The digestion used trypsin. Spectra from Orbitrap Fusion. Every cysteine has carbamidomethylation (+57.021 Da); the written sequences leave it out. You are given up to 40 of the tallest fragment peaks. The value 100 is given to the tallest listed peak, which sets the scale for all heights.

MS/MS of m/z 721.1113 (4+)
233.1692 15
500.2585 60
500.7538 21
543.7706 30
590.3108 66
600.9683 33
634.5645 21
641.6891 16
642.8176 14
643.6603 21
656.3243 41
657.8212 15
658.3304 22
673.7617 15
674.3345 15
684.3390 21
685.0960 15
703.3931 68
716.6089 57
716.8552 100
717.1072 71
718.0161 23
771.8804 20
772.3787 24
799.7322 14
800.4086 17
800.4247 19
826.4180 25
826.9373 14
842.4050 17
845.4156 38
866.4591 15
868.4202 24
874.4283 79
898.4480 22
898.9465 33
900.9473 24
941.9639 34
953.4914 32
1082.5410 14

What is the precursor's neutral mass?
Take the m/z, subtract 1.00728, multiply what remains by 4, and you get 2880.416 Da.

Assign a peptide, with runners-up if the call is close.
#1 FLSHITYHSLDIDKEESYLSLNEK (99%)

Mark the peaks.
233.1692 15 unassigned
500.2585 60 b8^2
500.7538 21 unassigned
543.7706 30 b9^2
590.3108 66 y5
600.9683 33 unassigned
634.5645 21 unassigned
641.6891 16 unassigned
642.8176 14 unassigned
643.6603 21 unassigned
656.3243 41 unassigned
657.8212 15 b11^2
658.3304 22 unassigned
673.7617 15 unassigned
674.3345 15 unassigned
684.3390 21 y23^4
685.0960 15 unassigned
703.3931 68 y6
716.6089 57 precursor-H2O^4
716.8552 100 precursor-NH3^4
717.1072 71 precursor-NH3^4 isotope
718.0161 23 unassigned
771.8804 20 b13^2
772.3787 24 b13^2 isotope
799.7322 14 y20^3
800.4086 17 unassigned
800.4247 19 unassigned
826.4180 25 unassigned
826.9373 14 unassigned
842.4050 17 unassigned
845.4156 38 y21^3
866.4591 15 y7
868.4202 24 unassigned
874.4283 79 y22^3
898.4480 22 y15^2
898.9465 33 y15^2 isotope
900.9473 24 unassigned
941.9639 34 y16^2
953.4914 32 y8
1082.5410 14 y9